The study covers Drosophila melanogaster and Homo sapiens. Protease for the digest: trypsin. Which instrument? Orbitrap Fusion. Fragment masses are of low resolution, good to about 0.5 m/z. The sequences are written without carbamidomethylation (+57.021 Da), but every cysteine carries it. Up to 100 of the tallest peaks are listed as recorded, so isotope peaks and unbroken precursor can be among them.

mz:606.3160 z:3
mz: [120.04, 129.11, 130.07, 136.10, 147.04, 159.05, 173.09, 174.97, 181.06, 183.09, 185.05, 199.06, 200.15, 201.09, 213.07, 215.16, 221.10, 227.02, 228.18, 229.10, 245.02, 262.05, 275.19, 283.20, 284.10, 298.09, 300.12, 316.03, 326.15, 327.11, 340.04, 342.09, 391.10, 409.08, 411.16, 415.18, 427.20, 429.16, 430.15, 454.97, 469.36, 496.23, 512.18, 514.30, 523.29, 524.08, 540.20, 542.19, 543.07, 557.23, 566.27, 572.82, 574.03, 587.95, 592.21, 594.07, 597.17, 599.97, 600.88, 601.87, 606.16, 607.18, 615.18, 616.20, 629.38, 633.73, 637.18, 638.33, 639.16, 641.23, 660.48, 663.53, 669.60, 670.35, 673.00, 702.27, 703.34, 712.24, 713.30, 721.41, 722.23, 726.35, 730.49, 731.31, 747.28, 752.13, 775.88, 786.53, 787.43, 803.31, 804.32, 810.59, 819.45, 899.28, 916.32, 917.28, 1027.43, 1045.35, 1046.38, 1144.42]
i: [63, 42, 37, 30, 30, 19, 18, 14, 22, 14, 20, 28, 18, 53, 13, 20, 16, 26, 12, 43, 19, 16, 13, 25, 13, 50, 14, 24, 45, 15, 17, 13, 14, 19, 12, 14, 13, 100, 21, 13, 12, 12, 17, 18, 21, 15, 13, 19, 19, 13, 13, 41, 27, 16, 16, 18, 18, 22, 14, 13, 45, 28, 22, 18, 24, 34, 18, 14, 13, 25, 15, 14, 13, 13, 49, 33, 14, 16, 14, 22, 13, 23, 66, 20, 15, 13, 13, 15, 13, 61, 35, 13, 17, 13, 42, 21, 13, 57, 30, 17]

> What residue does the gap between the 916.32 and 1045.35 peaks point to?
Delta = 129.03; match: glutamate (E) (residue mass 129.04).

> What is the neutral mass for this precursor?
Using (m/z − 1.00728) × 3, the mass is 1815.926 Da.

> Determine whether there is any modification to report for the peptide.
No, none to report.

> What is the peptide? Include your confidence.
EDLDSLVELTSWPGKK [firm]

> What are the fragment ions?
y1	147.04
immonium W	159.05
y4^2	215.16
b2	245.02
y2	275.19
b3-H2O	340.04
y4-H2O	411.16
y4	429.16
y4 13C	430.15
y9^2	523.29
y10^2	572.82
y5	615.18
y11^2	629.38
y12^2	673.00
y6	702.27
y6 13C	703.34
y13^2	730.49
y7	803.31
y7 13C	804.32
y8	916.32
y8 13C	917.28
y9	1045.35
y9 13C	1046.38
y10	1144.42

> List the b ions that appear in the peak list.
b2.

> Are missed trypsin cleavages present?
After K15; 1 in total.

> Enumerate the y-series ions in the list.
y1, y2, y4, y5, y6, y7, y8, y9, y10, y11, y12 and y13.